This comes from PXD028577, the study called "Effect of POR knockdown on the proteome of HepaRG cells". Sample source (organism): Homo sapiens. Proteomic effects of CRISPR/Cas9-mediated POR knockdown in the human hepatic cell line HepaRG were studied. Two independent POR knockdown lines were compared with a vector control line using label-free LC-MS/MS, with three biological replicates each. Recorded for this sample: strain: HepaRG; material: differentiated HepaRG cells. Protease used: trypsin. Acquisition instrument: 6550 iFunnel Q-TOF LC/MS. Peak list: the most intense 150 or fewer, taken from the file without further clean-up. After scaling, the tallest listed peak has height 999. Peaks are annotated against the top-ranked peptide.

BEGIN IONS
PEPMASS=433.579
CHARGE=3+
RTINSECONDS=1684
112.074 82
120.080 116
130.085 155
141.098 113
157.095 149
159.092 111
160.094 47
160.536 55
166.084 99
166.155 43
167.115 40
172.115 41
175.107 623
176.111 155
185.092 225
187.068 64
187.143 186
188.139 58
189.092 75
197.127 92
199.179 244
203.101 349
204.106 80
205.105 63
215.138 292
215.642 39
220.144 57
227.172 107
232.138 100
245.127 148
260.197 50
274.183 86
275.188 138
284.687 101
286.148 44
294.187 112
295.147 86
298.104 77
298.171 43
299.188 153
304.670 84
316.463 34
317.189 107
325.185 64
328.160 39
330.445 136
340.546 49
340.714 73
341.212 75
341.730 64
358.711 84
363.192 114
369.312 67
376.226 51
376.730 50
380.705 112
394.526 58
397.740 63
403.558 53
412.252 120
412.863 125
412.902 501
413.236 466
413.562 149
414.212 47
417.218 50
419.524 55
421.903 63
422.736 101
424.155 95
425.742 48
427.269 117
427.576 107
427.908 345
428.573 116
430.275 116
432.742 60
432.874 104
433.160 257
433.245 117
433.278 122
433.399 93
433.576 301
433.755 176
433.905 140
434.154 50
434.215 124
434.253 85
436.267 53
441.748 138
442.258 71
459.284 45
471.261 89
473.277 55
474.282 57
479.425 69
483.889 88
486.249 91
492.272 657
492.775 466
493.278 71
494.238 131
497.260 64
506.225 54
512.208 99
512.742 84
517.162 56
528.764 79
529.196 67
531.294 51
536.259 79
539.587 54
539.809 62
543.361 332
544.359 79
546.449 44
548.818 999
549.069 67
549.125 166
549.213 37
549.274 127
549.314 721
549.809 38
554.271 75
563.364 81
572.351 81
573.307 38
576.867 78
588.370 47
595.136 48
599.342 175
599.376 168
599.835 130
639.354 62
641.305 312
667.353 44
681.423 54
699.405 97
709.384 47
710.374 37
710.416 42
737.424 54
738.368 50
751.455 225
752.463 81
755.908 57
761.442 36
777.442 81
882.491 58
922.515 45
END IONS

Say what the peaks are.
175.107 a(2), 176.111 a(2)+i, 185.092 b(2)-H2O, 203.101 b(2), 204.106 b(2)+i, 298.171 b(3)-H2O, 317.189 y(3), 340.714 y(6)(2+), 376.226 y(7)(2+), 376.730 y(7)(2+)+i, 427.576 p-H2O(3+), 427.908 p-NH3(3+), 430.275 y(4), 433.576 p(3+), 441.748 y(8)(2+), 492.272 y(9)(2+), 492.775 y(9)(2+)+i, 493.278 y(9)(2+)+2i, 539.809 y(10)-H2O(2+), 543.361 y(5), 544.359 y(5)+i, 548.818 y(10)(2+), 599.342 y(11)(2+), 738.368 b(7)-H2O, 751.455 y(7), 752.463 y(7)+i, 882.491 y(8)

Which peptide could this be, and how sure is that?
TTITMAHLLAAR
Confidence: almost certain, 99%
Other possibilities: none

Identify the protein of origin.
Protein FAM98B (FAM98B, Q52LJ0), residues 264 to 275.

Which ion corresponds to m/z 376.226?
You are looking at y(7)(2+) at m/z 376.226, which corresponds to the last 7 residues (AHLLAAR), charge 2+.

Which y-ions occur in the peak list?
y3, y4, y5, y6, y7, y8, y9, y10 and y11.